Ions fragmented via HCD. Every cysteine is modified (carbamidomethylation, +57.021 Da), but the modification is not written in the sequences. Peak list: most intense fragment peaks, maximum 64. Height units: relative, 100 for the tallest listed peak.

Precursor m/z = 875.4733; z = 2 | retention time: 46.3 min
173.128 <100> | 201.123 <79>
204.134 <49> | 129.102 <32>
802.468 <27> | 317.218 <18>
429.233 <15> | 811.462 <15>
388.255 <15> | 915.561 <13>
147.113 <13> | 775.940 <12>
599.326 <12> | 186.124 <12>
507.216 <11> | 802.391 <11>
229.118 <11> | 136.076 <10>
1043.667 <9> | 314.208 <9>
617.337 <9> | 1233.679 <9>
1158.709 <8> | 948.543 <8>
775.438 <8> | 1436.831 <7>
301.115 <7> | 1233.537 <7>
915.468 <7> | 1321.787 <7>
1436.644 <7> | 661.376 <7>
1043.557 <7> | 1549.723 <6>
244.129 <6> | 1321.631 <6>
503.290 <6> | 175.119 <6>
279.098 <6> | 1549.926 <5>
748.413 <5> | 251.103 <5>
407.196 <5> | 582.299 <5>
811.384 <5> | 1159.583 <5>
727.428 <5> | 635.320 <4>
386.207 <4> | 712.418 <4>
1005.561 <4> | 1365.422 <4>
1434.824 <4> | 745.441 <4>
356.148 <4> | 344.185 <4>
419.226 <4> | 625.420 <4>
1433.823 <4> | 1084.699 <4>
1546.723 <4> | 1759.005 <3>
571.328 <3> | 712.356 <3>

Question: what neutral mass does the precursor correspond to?
The expression (m/z − 1.00728) × 2 evaluates to 1748.932 Da.

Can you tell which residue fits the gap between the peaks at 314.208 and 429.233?
Observed 115.025, residue mass 115.027, matched to aspartate (D).

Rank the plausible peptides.
TVLDYDKIGKNDAIGK
Certainty: 99%
Could also be: none found

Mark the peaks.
{"129.102": "y1-H2O", "136.076": "Y immonium", "147.113": "y1", "173.128": "a2", "186.124": "y2-H2O", "201.123": "b2", "204.134": "y2", "229.118": "LD internal", "244.129": "DK internal", "251.103": "DY-CO internal", "279.098": "DY internal", "301.115": "NDA internal", "314.208": "b3", "317.218": "y3", "388.255": "y4", "407.196": "YDK internal", "429.233": "b4"}

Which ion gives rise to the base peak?
At m/z 173.128: a2, corresponding to the first 2 residues (TV), charge 1+, minus CO.

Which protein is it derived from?
Synaptotagmin-1 (SYT1, P21579), residues 361 to 376.